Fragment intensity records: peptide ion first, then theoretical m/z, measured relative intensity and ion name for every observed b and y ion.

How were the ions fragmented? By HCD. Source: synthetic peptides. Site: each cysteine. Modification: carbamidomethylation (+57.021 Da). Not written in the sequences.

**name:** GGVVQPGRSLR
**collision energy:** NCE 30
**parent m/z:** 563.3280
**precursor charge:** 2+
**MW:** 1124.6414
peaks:
175.119   100 y1
214.119   52 b3
313.187   28 b4
343.209   12 y6^2
375.235   10 y3
407.238   10 y7^2
441.246   16 b5
456.772   23 y8^2
685.410   31 y6
813.469   16 y7
912.537   10 y8
951.537   47 b10

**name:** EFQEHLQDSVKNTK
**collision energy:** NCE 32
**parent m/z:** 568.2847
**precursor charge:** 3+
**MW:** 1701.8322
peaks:
147.113   23 y1
245.653   5 y4^2
248.160   18 y2
277.118   11 b2
295.187   7 y5^2
338.703   57 y6^2
362.203   45 y3
396.217   14 y7^2
405.177   5 b3
460.246   11 y8^2
490.298   61 y4
516.788   30 y9^2
585.317   100 y10^2
589.367   25 y5
649.839   75 y11^2
671.278   5 b5
676.399   39 y6
713.868   61 y12^2
778.871   14 b13^2
784.362   7 b6
787.402   30 y13^2
791.426   50 y7
919.484   32 y8
1032.568   25 y9
1169.627   5 y10

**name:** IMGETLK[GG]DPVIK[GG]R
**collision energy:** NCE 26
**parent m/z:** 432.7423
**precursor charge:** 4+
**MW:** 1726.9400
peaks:
175.119   8 y1
245.132   16 b2
265.674   8 y3^2
302.153   3 b3
363.735   39 y5^2
417.257   36 y2
421.248   8 y6^2
433.258   26 y9^3
501.750   8 b8^2
530.341   100 y3
532.244   9 b5
538.959   5 y12^3
542.317   22 y7^2
598.859   9 y8^2
629.409   9 y4
645.328   5 b6
649.383   14 y9^2
713.904   5 y10^2
726.462   29 y5
742.415   13 y11^2
841.489   5 y6

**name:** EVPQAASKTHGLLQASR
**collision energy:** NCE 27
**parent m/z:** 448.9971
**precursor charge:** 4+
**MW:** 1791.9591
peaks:
175.119   3 y1
229.118   4 b2
231.127   1 y4^2
262.151   6 y2
287.669   2 y5^2
333.188   20 y3
441.251   4 y8^2
447.253   2 y13^3
461.247   14 y4
491.775   2 y9^2
511.279   4 b15^3
522.290   100 y15^3
574.331   9 y5
599.339   5 y11^2
634.857   9 y12^2
670.376   37 y13^2
687.415   2 y6
734.405   9 y14^2
744.436   8 y7
766.415   3 b15^2
881.495   3 y8
982.543   2 y9

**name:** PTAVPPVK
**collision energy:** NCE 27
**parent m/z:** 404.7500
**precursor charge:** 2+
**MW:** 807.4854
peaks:
147.113   14 y1
199.108   18 b2
246.181   2 y2
270.145   11 b3
343.234   6 y3
369.213   12 b4
440.287   100 y4
466.266   13 b5
539.355   10 y5
563.319   3 b6
610.392   35 y6
662.387   5 b7
711.440   60 y7